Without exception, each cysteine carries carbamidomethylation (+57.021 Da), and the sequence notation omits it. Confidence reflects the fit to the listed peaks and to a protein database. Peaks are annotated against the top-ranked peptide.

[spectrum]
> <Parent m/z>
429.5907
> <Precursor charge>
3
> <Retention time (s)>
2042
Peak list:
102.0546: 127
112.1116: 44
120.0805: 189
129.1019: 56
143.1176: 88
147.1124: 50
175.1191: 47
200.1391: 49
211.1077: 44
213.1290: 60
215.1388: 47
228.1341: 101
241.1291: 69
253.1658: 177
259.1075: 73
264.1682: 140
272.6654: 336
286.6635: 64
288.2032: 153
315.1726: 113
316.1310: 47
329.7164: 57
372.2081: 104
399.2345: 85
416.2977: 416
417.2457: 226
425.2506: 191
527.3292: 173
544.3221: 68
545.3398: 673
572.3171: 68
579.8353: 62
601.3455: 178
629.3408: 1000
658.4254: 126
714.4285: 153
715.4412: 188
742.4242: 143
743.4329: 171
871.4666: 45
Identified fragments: {"y1+": 147.1124, "y3+": 416.2977, "y4+": 545.3398, "y5+": 658.4254, "y5++": 329.7164, "y6+": 715.4412, "b3+": 425.2506, "b3++": 213.1290, "b4+": 572.3171, "b4++": 286.6635, "b5+": 629.3408, "b5++": 315.1726, "b6+": 742.4242, "b7+": 871.4666, "y1-H2O+": 129.1019, "y3-NH3++": 200.1391, "y4-H2O+": 527.3292, "y4-H2O++": 264.1682, "a1+": 112.1116, "a4+": 544.3221, "a5+": 601.3455, "a6+": 714.4285, "internal ELR": 399.2345, "imm. E": 102.0546, "imm. F": 120.0805}
Peptide: [Delta:H(2)C(2)]-LREFGLELRK
ID confidence: 80%
Neutral mass: 1285.750 Da

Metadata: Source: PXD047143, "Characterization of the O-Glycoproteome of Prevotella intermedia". In terms of species, the sample is from Prevotella intermedia ATCC 25611 = DSM 20706. The sample was digested using trypsin. The mass spectrometer was Orbitrap Fusion Lumos.